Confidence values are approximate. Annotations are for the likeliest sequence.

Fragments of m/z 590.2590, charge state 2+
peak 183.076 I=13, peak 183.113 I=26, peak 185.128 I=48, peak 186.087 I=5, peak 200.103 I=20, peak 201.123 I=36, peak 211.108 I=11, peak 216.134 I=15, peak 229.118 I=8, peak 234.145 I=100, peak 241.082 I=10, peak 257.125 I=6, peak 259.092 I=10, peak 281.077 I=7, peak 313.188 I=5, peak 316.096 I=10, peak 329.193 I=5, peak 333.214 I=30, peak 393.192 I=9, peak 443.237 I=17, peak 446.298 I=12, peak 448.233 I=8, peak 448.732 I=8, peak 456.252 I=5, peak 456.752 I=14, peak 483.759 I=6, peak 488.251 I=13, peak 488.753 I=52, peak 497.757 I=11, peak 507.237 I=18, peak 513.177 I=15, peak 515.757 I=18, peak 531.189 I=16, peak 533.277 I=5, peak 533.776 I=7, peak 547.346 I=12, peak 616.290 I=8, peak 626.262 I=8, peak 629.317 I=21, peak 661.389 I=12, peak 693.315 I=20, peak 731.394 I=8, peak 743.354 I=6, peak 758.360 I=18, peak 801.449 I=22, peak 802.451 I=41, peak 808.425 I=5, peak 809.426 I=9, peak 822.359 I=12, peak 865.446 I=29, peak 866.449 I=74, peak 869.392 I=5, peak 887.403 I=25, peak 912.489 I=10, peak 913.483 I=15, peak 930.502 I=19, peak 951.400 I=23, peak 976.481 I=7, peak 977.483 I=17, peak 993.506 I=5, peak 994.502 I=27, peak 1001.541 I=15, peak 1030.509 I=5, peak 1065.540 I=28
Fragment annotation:
y3 +AM[Oxidation]R 393.19
y4 +N 507.24
y5 +W 693.32
y6 +E 822.36
y7 +E 951.40
b2 +EV 229.12
y3-CH4SO 329.19
y4-CH4SO 443.24
y5-CH4SO 629.32
y6-CH4SO 758.36
y7-CH4SO 887.40
b2-H2O 211.11
a2 201.12
Matches:
#1 EVEEWNAM[Oxidation]R, probability 0.90
Molecular formula: C49H74N14O18S; Monoisotopic mass: 1178.5026 Da; Precursor error: +0.7 ppm; Backbone bonds with an ion: 5 of 8; Residues whose order the peaks leave open: E1-V2, A7-R9
Likely interfering peptide: IAQGM[Oxidation]NTLVSK (2+, m/z 589.32): b2 185.13, y2 234.15, b3 313.19, y3 333.21, y4 446.30, y5 547.35, y6 661.39, y7 808.43, y8 865.45, y9 993.51

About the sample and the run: Sample from Chlorobaculum tepidum TLS. The sample: material: whole cell lysate; time: 40 hours post incubation. Protease: trypsin. Spectra were acquired by HCD fragmentation.